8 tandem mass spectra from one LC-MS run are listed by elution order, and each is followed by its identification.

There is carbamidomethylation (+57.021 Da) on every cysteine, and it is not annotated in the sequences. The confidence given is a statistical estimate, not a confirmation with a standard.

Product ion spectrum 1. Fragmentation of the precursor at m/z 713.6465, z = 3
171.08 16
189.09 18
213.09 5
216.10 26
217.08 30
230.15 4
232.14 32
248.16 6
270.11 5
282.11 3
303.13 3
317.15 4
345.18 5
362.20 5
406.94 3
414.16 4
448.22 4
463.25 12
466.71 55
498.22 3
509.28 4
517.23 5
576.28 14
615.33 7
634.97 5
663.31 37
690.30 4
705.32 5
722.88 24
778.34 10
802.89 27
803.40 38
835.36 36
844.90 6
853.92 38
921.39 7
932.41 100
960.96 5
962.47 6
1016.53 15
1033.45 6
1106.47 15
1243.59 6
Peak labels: 171.08 int(TS-H2O), 189.09 int(TS), 216.10 y4-NH3++, 217.08 int(TD), 230.15 b2, 232.14 y2, 270.11 int(PGD), 448.22 y4, 466.71 y9++, 517.23 y10++, 576.28 b5, 663.31 y6, 705.32 b6, 778.34 y7, 835.36 y8, 921.39 b8, 932.41 y9, 1033.45 y10, 1106.47 b10
Plausible peptides:
* KTSCVETDGQTPGDSQTDGR, probability 99%

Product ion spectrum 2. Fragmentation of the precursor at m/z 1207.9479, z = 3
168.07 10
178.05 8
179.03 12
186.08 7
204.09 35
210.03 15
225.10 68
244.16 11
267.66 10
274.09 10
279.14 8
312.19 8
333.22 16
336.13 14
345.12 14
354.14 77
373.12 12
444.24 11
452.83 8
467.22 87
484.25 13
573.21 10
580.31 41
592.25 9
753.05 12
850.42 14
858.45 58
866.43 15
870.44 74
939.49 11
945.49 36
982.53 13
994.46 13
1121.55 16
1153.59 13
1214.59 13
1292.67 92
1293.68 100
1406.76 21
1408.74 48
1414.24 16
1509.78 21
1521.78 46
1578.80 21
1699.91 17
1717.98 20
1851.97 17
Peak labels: 225.10 b2, 312.19 int(ITP), 336.13 b3-H2O, 354.14 b3, 467.22 b4, 484.25 y4, 580.31 b5, 866.43 b8, 982.53 y8, 1214.59 b11, 1293.68 y11-H2O, 1408.74 y12, 1414.24 y25++, 1509.78 y13, 1521.78 y27++, 1851.97 y16
Plausible peptides:
* SHELISQAQGYLEEGKTQITPLTDKIQEHAEK, probability 90%

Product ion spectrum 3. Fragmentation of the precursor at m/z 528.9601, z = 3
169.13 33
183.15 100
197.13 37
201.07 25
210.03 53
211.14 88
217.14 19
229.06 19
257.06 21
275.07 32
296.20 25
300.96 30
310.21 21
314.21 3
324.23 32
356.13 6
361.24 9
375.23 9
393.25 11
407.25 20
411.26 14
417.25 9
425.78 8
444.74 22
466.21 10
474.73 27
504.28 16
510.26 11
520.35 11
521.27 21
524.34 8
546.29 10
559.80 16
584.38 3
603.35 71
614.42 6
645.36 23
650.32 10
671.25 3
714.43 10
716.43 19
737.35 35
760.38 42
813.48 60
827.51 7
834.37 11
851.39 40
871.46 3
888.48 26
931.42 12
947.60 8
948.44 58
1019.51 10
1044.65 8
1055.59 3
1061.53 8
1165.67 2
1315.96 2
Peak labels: 197.13 b2-H2O, 296.20 b3-H2O, 310.21 int(VPI), 314.21 b3, 324.23 int(PIL), 361.24 y3, 393.25 b4-H2O, 411.26 b4, 466.21 y8-NH3++, 474.73 y8++, 521.27 y4, 524.34 b5, 650.32 y5, 737.35 y6, 834.37 y7-NH3, 851.39 y7, 931.42 y8-NH3, 948.44 y8, 1061.53 y9
Plausible peptides:
* LTVPILPNSECTLK, probability 99%

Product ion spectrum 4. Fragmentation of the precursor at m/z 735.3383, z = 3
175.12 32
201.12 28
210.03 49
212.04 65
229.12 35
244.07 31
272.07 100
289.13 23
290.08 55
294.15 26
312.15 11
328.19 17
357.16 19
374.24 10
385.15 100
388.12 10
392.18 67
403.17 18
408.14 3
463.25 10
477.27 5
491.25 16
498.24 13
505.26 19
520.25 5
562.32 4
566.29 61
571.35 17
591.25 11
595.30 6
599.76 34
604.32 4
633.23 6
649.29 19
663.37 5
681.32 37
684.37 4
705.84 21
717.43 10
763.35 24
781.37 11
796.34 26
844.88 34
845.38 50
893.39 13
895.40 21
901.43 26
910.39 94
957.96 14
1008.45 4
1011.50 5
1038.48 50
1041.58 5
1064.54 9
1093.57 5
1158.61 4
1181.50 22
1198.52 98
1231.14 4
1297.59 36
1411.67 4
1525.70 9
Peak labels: 175.12 y1, 201.12 int(DL-CO), 229.12 int(DL), 272.07 b2-H2O, 289.13 int(CK), 290.08 b2, 328.19 int(DLV), 385.15 b3-H2O, 392.18 int(LYD), 403.17 b3, 408.14 int(DYE), 491.25 int(YDLV), 498.24 b4-H2O, 505.26 int(LLYD), 566.29 y4, 591.25 y9-NH3++, 599.76 y9++, 649.29 y10++, 681.32 y5, 705.84 y11++, 763.35 y12++, 796.34 y6, 844.88 y13++, 845.38 y13++ isotope, 901.43 y14++, 910.39 y7, 957.96 y15++, 1038.48 y8, 1181.50 y9-NH3, 1198.52 y9, 1297.59 y10, 1525.70 y12
Plausible peptides:
* ECLLYDLVCKNDDYEVR, probability 99%

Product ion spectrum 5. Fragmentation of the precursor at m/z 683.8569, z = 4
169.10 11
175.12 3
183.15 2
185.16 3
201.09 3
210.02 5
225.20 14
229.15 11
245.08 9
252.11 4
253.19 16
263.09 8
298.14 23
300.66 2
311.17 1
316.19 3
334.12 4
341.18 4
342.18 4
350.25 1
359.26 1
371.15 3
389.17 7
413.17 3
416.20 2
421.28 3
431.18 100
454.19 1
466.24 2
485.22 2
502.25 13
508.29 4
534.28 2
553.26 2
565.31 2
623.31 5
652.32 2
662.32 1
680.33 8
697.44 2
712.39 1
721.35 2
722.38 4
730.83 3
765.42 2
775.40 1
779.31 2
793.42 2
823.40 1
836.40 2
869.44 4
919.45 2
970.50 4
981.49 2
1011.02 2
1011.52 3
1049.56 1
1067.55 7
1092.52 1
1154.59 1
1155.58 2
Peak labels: 252.11 b2, 359.26 y3, 371.15 b3-H2O, 389.17 b3, 485.22 b4-NH3, 502.25 b4, 712.39 b6, 1011.02 y17++, 1011.52 y17++ isotope, 1067.55 y18++
Plausible peptides:
* NHHLPLPDNWEHQVELETLAVIK, probability 90%

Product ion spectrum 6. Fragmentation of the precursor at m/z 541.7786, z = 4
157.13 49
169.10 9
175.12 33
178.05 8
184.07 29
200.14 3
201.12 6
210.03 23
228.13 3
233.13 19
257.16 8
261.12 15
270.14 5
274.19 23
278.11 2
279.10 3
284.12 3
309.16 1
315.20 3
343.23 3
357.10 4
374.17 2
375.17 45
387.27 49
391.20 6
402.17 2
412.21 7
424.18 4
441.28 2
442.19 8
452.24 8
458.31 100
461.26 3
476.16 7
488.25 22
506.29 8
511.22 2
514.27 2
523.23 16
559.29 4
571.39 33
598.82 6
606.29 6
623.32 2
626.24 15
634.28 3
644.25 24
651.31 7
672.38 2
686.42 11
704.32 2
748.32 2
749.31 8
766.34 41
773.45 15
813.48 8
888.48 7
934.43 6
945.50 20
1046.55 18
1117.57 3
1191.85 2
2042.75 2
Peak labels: 157.13 a2, 169.10 int(PA), 175.12 y1, 200.14 int(NL-CO), 228.13 int(NL), 233.13 int(PY-CO), 257.16 y2-NH3, 261.12 int(PY), 270.14 int(PAT), 274.19 y2, 278.11 int(YN), 279.10 int(YD), 284.12 int(DPA), 375.17 int(PYN), 387.27 y3, 391.20 int(YNL), 441.28 y4-NH3, 442.19 int(PATGD), 458.31 y4, 488.25 int(IPYN), 559.29 b5, 571.39 y5, 598.82 y12-H2O++, 651.31 int(PYNLY), 686.42 y6, 766.34 int(PYNLYD), 773.45 y7, 888.48 y8, 945.50 y9, 1046.55 y10, 1117.57 y11
Plausible peptides:
* AIPYNLYDPATGDSDIALVR, probability 99%

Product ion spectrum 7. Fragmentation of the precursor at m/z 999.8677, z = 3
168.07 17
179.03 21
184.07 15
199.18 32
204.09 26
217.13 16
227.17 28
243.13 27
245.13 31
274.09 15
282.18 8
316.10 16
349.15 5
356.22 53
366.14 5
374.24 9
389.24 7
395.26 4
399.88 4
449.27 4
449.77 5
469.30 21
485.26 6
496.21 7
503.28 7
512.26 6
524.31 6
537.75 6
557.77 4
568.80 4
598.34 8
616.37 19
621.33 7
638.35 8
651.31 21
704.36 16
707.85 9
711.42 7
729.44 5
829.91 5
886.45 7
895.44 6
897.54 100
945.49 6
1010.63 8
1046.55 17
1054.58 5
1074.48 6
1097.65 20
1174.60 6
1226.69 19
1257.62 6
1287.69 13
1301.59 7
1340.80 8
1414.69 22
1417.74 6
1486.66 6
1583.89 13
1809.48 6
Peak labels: 199.18 int(LI-CO), 217.13 int(PF-CO), 227.17 int(LI), 243.13 int(LE), 245.13 int(PF), 282.18 int(LPA), 356.22 y6-H2O++, 374.24 y3, 395.26 int(LPAI), 449.27 y8++, 485.26 y4-H2O, 503.28 y4, 537.75 b9++, 616.37 y5, 638.35 int(PAILEN), 651.31 b11++, 707.85 b12++, 729.44 y6, 829.91 b14++, 886.45 b15++, 897.54 y8, 1010.63 y9, 1074.48 b9, 1097.65 y10, 1226.69 y11, 1287.69 y23-NH3++, 1301.59 b11, 1414.69 b12, 1417.74 b25-NH3++, 1583.89 y14
Plausible peptides:
* YDKNTDSHLINLPFLESLPAILENIK, probability 90%

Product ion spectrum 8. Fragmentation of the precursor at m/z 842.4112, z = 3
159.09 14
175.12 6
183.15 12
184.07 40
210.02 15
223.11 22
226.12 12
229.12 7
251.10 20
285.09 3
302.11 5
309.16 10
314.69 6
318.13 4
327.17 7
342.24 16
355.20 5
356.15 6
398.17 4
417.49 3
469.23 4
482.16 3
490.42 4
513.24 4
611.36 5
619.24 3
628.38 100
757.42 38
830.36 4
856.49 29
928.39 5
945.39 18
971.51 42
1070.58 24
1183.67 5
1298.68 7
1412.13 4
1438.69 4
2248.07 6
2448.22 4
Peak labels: 159.09 imm(W), 175.12 y1, 223.11 a2, 226.12 int(PQ), 229.12 int(DI), 251.10 b2, 302.11 int(WD), 314.69 y6++, 318.13 int(WM), 327.17 int(PQT), 355.20 int(PSGL), 398.17 b3, 513.24 int(PQTW), 628.38 y6, 757.42 y7, 830.36 int(PQTWMW), 856.49 y8, 971.51 y9, 1070.58 y10, 1183.67 y11, 1298.68 y12
Plausible peptides:
* SYFPQTWMWDIVDVEPSGLVR, probability 99%

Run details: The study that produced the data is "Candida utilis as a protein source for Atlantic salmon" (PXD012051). Taxonomy: Salmo salar. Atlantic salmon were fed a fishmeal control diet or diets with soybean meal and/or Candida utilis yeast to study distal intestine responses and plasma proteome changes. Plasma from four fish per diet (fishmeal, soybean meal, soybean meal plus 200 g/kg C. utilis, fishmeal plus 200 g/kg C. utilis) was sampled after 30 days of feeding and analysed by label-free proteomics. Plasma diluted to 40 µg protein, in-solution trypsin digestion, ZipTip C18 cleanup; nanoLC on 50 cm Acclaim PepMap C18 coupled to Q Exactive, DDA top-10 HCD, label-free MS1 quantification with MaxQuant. The digest was prepared with trypsin. Source instrument: Q Exactive.